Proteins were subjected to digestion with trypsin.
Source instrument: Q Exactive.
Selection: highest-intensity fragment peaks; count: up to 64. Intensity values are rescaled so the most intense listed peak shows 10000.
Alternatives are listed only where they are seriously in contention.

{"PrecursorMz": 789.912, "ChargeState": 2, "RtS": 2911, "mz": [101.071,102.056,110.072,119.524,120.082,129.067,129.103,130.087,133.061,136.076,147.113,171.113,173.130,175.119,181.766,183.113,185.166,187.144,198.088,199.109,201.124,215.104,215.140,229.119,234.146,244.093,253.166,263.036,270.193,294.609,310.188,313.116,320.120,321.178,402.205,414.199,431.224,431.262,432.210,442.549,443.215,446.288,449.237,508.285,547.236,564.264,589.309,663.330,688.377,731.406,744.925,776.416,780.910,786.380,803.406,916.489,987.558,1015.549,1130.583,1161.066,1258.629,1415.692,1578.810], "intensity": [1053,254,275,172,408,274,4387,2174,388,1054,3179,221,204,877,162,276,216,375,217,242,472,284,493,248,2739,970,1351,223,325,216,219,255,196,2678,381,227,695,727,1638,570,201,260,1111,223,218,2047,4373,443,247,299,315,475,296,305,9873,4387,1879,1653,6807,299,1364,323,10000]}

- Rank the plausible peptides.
  LRGFDVDLVDQSSK (confidence 99%)

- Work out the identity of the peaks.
  Q immonium at 101.071; F immonium at 120.082; y1-18 at 129.103; y1-17 at 130.087; y1 at 147.113; int DL-28 at 201.124; int DV at 215.104; int DL at 229.119; y2 at 234.146; int DQ at 244.093; b2-17 at 253.166; b2 at 270.193; b3-17 at 310.188; y3 at 321.178; b7^2 at 402.205; y4-18 at 431.224; y4-17 at 432.210; int DVDL at 443.215; y4 at 449.237; b9^2 at 508.285; y5-17 at 547.236; y5 at 564.264; b5 at 589.309; y6 at 663.330; b6 at 688.377; y7 at 776.416; parent-18^2 at 780.910; b7-17 at 786.380; b7 at 803.406; b8 at 916.489; a9 at 987.558; b9 at 1015.549; b10 at 1130.583; b11 at 1258.629; b13-17 at 1415.692; parent at 1578.810

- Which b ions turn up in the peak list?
  b2, b5, b6, b7, b8, b9, b10 and b11.

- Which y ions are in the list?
  y1, y2, y3, y4, y5, y6 and y7.

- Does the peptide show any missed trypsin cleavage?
  1, C-terminal to R2.